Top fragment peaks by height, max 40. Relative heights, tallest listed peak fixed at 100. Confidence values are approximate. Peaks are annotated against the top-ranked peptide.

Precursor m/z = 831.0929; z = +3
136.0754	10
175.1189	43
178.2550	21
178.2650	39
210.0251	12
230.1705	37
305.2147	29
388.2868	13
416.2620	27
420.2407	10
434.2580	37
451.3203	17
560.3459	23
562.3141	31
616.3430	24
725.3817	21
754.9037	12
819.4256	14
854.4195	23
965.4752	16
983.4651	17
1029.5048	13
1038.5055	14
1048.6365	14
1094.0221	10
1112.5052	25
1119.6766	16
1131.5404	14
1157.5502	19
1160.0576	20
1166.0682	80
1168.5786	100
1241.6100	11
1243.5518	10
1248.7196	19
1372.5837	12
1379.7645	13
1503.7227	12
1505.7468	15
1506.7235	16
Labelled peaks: 136.0754 is imm. Y, 175.1189 is y1, 305.2147 is cleaved tag, 416.2620 is y3, 434.2580 is b1, 560.3459 is y7^2+, 562.3141 is b2, 616.3430 is y5, 725.3817 is b3, 754.9037 is y10^2+, 819.4256 is y11^2+, 854.4195 is b4, 965.4752 is y13^2+, 983.4651 is b5, 1029.5048 is y14^2+, 1038.5055 is b12^2+, 1048.6365 is y6, 1112.5052 is b6, 1119.6766 is y7, 1243.5518 is b7, 1248.7196 is y8, 1372.5837 is b8, 1379.7645 is y9
Suggested sequence: (tmtpro)-EQYEEEMEAK(tmtpro)AELQR (prob. 99%)
Modified residues: a TMTpro tag on the N-terminus and a TMTpro tag on K10
Formula: C94[13C]14H173N23[15N]4O37S
Share of listed intensity explained: 51%
Precursor neutral mass: 2490.257 Da
Order not fixed by the main ion series: A11-E12, L13-Q14

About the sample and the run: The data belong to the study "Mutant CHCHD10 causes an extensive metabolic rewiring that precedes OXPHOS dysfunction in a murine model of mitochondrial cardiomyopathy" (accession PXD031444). Sampled organism(s): Mus musculus. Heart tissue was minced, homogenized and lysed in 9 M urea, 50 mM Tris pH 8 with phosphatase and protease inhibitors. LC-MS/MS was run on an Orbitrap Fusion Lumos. Sample conditions: material: heart. Proteins were proteolysed with trypsin. Spectra were recorded on Orbitrap Fusion Lumos using HCD fragmentation.